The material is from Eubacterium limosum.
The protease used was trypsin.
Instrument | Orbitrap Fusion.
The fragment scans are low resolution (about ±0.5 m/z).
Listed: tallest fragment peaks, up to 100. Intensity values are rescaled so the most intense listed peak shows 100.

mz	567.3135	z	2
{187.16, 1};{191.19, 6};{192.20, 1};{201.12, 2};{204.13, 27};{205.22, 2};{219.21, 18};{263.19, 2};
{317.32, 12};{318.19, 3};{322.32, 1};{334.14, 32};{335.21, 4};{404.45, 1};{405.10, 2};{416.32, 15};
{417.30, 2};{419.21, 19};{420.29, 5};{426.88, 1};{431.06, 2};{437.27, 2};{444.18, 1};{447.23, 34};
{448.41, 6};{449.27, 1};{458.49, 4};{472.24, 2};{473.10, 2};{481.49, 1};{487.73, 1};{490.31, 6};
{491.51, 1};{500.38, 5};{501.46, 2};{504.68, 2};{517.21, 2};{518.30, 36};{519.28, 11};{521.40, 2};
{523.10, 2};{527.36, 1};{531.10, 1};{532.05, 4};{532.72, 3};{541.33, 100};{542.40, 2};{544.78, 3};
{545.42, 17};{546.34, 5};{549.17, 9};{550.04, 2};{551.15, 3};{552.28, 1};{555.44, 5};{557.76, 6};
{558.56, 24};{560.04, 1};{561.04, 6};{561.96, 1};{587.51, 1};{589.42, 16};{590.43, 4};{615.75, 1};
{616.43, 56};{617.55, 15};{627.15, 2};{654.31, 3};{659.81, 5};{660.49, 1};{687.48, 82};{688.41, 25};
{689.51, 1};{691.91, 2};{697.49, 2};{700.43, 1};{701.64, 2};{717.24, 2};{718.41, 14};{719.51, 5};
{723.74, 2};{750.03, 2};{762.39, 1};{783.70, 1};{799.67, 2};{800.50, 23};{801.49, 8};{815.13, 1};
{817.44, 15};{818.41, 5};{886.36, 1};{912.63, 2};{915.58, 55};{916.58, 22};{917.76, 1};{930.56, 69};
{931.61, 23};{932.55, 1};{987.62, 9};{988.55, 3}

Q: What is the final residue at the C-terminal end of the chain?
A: Lysine (K)

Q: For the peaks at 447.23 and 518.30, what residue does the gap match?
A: Between the peaks lies a gap of 71.07, matching alanine (A), for which the residue mass is 71.04.

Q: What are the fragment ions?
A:
y_2	204.13
y_3	317.32
y_4	416.32
y_5	545.42
y_6	616.43
y_7	687.48
y_8	800.50
y_9	915.58
y_9^2+	458.49
y_10^2+	532.05
b_2	219.21
b_3	334.14
b_4	447.23
b_5	518.30
b_6	589.42
b_7	718.41
b_8	817.44
b_9	930.56
b_10	987.62
b_2-H2O	201.12
b_5-H2O	500.38
a_2	191.19
a_4	419.21
a_5	490.31
precursor-H2O^2+	558.56
y_4 iso1	417.30
b_4 iso1	448.41
b_5-H2O iso1	501.46
b_5 iso1	519.28
y_5 iso1	546.34
b_6 iso1	590.43
y_6 iso1	617.55
y_7 iso1	688.41
b_7 iso1	719.51
y_8 iso1	801.49
b_8 iso1	818.41
y_9 iso1	916.58
b_9 iso1	931.61
b_10 iso1	988.55

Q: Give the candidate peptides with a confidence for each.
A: AFDIAAEVLGK
Match confidence: near certain, 99%